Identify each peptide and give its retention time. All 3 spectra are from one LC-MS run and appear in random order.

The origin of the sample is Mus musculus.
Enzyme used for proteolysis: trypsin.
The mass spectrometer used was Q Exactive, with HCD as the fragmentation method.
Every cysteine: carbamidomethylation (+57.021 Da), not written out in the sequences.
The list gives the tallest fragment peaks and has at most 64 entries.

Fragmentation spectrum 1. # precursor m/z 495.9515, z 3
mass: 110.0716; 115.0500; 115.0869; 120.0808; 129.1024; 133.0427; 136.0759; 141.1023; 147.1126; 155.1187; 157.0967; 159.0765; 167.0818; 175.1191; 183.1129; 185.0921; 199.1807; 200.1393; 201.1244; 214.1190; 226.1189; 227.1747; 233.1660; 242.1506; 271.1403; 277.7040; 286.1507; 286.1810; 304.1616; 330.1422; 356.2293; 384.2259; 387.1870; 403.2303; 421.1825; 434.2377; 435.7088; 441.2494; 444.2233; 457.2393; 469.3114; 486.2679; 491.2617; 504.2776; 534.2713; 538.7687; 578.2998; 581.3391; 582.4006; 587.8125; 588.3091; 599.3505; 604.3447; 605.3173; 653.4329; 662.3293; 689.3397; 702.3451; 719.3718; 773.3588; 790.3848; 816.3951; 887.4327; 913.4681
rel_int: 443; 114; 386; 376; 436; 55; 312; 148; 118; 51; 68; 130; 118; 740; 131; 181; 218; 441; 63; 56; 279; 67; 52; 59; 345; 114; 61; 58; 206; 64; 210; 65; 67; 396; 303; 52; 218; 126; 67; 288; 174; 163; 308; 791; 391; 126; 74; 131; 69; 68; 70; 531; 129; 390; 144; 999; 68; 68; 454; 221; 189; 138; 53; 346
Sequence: LK(gg)LIANNTTVER
Confidence: firm
Peak assignments:
* 175.12 = y1
* 286.15 = y2-H2O
* 304.16 = y2
* 330.14 = internal NNT
* 356.23 = b2
* 403.23 = y3
* 469.31 = b3
* 486.27 = y4-H2O
* 504.28 = y4
* 582.40 = b4
* 653.43 = b5
* 702.35 = y6-NH3
* 719.37 = y6
Elution time: 40.4 minutes

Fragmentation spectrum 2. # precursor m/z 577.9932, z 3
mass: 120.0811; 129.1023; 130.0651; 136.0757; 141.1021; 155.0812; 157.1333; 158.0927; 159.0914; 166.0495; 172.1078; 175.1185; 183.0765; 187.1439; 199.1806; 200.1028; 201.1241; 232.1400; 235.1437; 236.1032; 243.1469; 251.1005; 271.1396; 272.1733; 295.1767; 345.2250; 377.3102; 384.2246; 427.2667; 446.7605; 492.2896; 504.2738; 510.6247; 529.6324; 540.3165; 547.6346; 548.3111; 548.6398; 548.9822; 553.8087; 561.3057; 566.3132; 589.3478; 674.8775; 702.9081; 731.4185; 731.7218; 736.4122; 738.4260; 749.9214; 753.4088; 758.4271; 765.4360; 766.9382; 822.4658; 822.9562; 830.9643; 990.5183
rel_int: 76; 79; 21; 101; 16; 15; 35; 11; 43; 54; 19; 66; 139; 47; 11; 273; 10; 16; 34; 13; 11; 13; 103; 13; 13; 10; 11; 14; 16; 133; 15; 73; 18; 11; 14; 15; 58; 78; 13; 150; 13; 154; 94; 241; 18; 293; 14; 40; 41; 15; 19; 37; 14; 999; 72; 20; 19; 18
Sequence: AQALK(gg)VDRFPFLGR
Confidence: firm
Peak assignments:
* 120.08 = imm F
* 158.09 = y1-NH3
* 172.11 = a2
* 175.12 = y1
* 183.08 = b2-NH3
* 200.10 = b2
* 232.14 = y2
* 243.15 = a3
* 271.14 = b3
* 295.18 = y5++
* 345.23 = y3
* 384.22 = b4
* 427.27 = internal ALK(gg)
* 446.76 = y7++
* 492.29 = y4
* 504.27 = y8++
* 553.81 = y9++
* 589.35 = y5
* 674.88 = y10++
* 731.42 = y11++
* 736.41 = y6
* 758.43 = y12-NH3++
* 766.94 = y12++
* 830.96 = y13++
* 990.52 = y8-NH3
Elution time: 59.2 minutes

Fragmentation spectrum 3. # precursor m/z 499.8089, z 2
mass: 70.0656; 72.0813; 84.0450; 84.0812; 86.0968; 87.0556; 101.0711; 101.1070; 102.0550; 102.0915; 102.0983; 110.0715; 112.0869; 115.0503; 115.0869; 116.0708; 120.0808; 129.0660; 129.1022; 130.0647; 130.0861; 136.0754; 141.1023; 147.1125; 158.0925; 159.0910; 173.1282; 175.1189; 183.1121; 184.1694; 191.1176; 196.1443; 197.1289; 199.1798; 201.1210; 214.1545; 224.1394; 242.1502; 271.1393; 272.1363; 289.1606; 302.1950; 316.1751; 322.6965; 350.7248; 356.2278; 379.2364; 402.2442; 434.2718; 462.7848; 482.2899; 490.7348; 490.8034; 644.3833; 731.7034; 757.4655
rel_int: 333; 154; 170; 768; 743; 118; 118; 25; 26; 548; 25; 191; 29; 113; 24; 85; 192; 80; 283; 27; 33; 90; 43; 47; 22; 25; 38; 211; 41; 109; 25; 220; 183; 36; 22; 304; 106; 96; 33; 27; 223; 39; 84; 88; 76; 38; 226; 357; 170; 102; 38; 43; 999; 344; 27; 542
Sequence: QIIK(gg)LNR
Confidence: firm
Peak assignments:
* 84.05 = imm Q-NH3
* 86.10 = imm L/I
* 87.06 = imm N
* 101.07 = a1
* 112.09 = imm R-NH3
* 158.09 = y1-NH3
* 175.12 = y1
* 214.15 = a2
* 224.14 = b2-H2O
* 242.15 = b2
* 272.14 = y2-NH3
* 289.16 = y2
* 322.70 = y4++
* 356.23 = internal IK(gg)
* 379.24 = y5++
* 402.24 = y3
* 490.80 = p-H2O++
* 644.38 = y4
* 757.47 = y5
Elution time: 33.5 minutes